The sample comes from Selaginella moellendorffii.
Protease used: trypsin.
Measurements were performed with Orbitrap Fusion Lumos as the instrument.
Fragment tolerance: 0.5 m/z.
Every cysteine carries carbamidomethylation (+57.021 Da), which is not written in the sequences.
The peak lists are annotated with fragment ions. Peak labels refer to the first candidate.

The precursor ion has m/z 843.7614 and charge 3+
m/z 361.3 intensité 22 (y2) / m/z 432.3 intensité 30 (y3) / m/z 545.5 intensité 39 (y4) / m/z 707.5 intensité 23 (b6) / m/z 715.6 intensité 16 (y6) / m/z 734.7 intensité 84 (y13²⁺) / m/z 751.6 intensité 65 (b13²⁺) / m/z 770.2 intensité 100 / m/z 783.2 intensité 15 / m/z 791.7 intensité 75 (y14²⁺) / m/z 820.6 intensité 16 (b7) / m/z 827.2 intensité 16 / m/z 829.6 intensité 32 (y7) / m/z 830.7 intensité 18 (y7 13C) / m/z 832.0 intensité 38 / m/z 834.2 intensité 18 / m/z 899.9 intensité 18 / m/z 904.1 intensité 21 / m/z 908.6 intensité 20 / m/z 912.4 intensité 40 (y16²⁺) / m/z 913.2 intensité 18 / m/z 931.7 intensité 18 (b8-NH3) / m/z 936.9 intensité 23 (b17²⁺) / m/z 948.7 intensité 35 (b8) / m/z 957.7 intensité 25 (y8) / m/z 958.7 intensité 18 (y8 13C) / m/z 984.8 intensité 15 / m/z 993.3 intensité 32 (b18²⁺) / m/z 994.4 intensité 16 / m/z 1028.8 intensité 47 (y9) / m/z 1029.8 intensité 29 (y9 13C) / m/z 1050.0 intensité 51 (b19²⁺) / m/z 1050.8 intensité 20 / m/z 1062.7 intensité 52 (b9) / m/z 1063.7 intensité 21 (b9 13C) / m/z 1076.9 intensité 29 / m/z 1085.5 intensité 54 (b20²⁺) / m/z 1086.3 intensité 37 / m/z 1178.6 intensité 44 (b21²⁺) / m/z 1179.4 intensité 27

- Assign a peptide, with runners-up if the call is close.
  AFNM[Oxidation]NLLQNPDQVAQNGLLAWR (0.99)

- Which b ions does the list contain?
  b6, b7, b8, b9, b13, b17, b18, b19, b20 and b21.

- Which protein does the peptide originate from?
  Glycoside hydrolase family 19 catalytic domain-containing protein (SELMODRAFT_426710, D8SX89), residues 136 to 157 (other genes whose proteins hold it: 4).